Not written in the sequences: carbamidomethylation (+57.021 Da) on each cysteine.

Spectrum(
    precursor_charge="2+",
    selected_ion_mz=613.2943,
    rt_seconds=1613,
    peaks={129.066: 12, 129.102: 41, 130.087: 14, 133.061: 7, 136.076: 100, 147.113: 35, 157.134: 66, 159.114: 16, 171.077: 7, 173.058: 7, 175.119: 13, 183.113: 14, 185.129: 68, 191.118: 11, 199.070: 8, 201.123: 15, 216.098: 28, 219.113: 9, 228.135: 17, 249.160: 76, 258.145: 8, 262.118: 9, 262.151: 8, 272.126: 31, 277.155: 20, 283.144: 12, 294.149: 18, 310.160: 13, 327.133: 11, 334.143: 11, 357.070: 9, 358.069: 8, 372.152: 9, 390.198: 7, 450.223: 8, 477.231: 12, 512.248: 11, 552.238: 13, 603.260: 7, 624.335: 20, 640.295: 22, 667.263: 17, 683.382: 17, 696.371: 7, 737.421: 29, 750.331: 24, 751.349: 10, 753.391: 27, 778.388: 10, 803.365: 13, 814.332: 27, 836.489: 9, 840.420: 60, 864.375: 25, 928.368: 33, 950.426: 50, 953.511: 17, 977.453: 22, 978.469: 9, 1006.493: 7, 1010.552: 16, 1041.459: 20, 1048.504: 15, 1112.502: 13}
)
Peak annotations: 147.11 is y1 +K, 294.15 is y2 +M(+15.99), 552.24 is y4 +EE, 667.26 is y5 +D, 814.33 is y6 +F, 928.37 is y7 +N, 1041.46 is y8 +L, 1112.50 is y9 +A, 185.13 is b2 +IA, 129.10 is y1-18, 130.09 is y1-17, 603.26 is y5-64, 750.33 is y6-64, 864.38 is y7-64, 1048.50 is y9-64, 157.13 is a2
Candidates, best first:
1. IALNFDEEM(+15.99)K	very strong, 99%
Formula: C53H84N12O19S
Calculated monoisotopic mass: 1224.5696 Da
Share of listed intensity explained: 33%
Bond coverage: 8 of 9
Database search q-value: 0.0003
Residues the ladder does not order: none

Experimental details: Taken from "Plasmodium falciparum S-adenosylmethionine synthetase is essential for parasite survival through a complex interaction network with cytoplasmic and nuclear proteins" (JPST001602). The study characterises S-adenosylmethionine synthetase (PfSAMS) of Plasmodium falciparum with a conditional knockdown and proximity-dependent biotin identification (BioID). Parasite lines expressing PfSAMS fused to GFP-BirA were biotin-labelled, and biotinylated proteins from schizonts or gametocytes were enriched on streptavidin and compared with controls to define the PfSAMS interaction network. Sample conditions: organism: Plasmodium falciparum; strain: NF54; extract: streptavidin pull-down of biotinylated proteins; method: nanoLC-MS/MS Orbitrap Exploris 480 DDA positive mode. Proteolytic enzyme: trypsin. Ion dissociation was performed by HCD.